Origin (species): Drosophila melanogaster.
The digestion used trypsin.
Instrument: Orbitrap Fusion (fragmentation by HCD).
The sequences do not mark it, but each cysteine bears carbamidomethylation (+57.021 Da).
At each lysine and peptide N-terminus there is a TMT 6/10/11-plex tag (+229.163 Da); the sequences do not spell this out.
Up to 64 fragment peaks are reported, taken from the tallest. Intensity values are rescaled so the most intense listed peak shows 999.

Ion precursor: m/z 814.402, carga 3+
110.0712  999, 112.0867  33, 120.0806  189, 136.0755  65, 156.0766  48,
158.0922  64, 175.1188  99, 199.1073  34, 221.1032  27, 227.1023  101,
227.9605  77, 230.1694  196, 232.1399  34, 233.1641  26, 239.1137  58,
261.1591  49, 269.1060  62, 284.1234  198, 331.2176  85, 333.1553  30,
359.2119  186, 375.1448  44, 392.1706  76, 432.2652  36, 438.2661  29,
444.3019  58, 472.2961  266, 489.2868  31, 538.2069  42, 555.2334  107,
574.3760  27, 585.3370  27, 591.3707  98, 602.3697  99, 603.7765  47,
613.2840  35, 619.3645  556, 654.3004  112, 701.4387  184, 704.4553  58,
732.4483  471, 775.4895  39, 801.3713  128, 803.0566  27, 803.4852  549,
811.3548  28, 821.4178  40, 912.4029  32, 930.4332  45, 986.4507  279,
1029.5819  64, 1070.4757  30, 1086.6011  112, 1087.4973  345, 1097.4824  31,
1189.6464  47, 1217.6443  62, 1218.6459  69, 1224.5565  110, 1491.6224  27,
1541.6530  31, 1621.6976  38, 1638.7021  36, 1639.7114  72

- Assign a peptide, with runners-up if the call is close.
  ELFIAPEGMHTGQFVYCGR
Certainty: high, 99%
Next best: none close

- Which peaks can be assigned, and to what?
  175.1188 → y(1)
232.1399 → y(2)
392.1706 → y(3)
555.2334 → y(4)
654.3004 → y(5)
801.3713 → y(6)
986.4507 → y(8)
1087.4973 → y(9)
1224.5565 → y(10)
1541.6530 → y(13)
1638.7021 → y(14)
359.2119 → b(1)
472.2961 → b(2)
619.3645 → b(3)
732.4483 → b(4)
803.4852 → b(5)
1029.5819 → b(7)
1086.6011 → b(8)
1217.6443 → b(9)
158.0922 → y(1)-NH3
375.1448 → y(3)-NH3
538.2069 → y(4)-NH3
912.4029 → y(7)-NH3
1070.4757 → y(9)-NH3
603.7765 → y(10)-H2O²⁺
1621.6976 → y(14)-NH3
331.2176 → a(1)
444.3019 → a(2)
591.3707 → a(3)
704.4553 → a(4)
775.4895 → a(5)
1189.6464 → a(9)
199.1073 → internal PE-CO
221.1032 → internal HT-H2O
227.1023 → internal PE
233.1641 → internal LF-CO
239.1137 → internal HT
261.1591 → internal LF
269.1060 → internal MH
284.1234 → internal PEG
333.1553 → internal GQF
110.0712 → immonium H
112.0867 → immonium R-NH3
120.0806 → immonium F
136.0755 → immonium Y
230.1694 → intact tag
1218.6459 → b(9) 13C

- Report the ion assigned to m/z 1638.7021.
  The ion y(14) accounts for m/z 1638.7021: the last 14 residues (PEGMHTGQFVYCGR), charge 1+.

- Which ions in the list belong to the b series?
  b1, b2, b3, b4, b5, b7, b8 and b9.

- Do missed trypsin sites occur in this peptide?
  No missed cleavages.

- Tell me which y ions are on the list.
  y1, y2, y3, y4, y5, y6, y8, y9, y10, y13 and y14.